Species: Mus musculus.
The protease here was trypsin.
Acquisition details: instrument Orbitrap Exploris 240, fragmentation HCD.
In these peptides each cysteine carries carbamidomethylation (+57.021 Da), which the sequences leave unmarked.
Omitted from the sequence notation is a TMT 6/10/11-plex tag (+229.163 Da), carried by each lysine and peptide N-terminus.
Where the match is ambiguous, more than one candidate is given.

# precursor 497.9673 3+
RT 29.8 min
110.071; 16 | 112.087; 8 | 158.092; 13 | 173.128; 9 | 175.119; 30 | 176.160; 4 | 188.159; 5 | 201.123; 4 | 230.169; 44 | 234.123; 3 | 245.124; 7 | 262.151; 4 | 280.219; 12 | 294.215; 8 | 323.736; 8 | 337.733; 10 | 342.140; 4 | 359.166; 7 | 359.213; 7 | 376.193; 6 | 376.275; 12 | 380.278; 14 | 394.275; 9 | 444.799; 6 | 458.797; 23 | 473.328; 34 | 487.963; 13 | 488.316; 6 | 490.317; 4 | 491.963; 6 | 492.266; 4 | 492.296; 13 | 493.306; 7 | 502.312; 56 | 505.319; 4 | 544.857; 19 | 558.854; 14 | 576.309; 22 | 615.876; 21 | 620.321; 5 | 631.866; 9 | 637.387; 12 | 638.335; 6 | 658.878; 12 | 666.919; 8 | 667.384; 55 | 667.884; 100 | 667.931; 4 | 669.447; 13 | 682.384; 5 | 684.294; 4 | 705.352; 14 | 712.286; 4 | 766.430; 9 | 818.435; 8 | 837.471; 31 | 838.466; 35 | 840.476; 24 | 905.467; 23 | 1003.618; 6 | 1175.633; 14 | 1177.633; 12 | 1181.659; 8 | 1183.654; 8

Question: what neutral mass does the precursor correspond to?
1490.880 Da, found by subtracting 1.00728 from the m/z and multiplying the difference by 3.

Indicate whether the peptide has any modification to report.
The answer is no.

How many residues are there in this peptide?
The peptide is 9 residues long.

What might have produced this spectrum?
KSLESINSR
ID confidence: near certain

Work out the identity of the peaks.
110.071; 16 unknown | 112.087; 8 immonium R-NH3 | 158.092; 13 y(1)-NH3 | 173.128; 9 unknown | 175.119; 30 y(1) | 176.160; 4 unknown | 188.159; 5 unknown | 201.123; 4 unknown | 230.169; 44 cleaved tag | 234.123; 3 unknown | 245.124; 7 y(2)-NH3 | 262.151; 4 y(2) | 280.219; 12 unknown | 294.215; 8 b(1)^2 | 323.736; 8 unknown | 337.733; 10 b(2)^2 | 342.140; 4 unknown | 359.166; 7 y(3)-NH3 | 359.213; 7 unknown | 376.193; 6 y(3) | 376.275; 12 unknown | 380.278; 14 unknown | 394.275; 9 b(3)^2 | 444.799; 6 unknown | 458.797; 23 b(4)^2 | 473.328; 34 unknown | 487.963; 13 unknown | 488.316; 6 unknown | 490.317; 4 unknown | 491.963; 6 p-H2O^3 | 492.266; 4 unknown | 492.296; 13 p-NH3^3 | 493.306; 7 b(5)-H2O^2 | 502.312; 56 b(5)^2 | 505.319; 4 unknown | 544.857; 19 unknown | 558.854; 14 b(6)^2 | 576.309; 22 y(5) | 615.876; 21 b(7)^2 | 620.321; 5 unknown | 631.866; 9 unknown | 637.387; 12 unknown | 638.335; 6 unknown | 658.878; 12 unknown | 666.919; 8 unknown | 667.384; 55 unknown | 667.884; 100 unknown | 667.931; 4 unknown | 669.447; 13 unknown | 682.384; 5 unknown | 684.294; 4 unknown | 705.352; 14 y(6) | 712.286; 4 unknown | 766.430; 9 unknown | 818.435; 8 y(7) | 837.471; 31 unknown | 838.466; 35 unknown | 840.476; 24 unknown | 905.467; 23 y(8) | 1003.618; 6 b(5) | 1175.633; 14 unknown | 1177.633; 12 unknown | 1181.659; 8 unknown | 1183.654; 8 unknown

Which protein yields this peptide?
Large ribosomal subunit protein eL30 (Rpl30, P62889), residues 9 to 17.

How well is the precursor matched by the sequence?
The theoretical m/z is 497.9680, which gives an error of -1.4 ppm.

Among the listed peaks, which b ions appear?
b1, b2, b3, b4, b5, b6 and b7.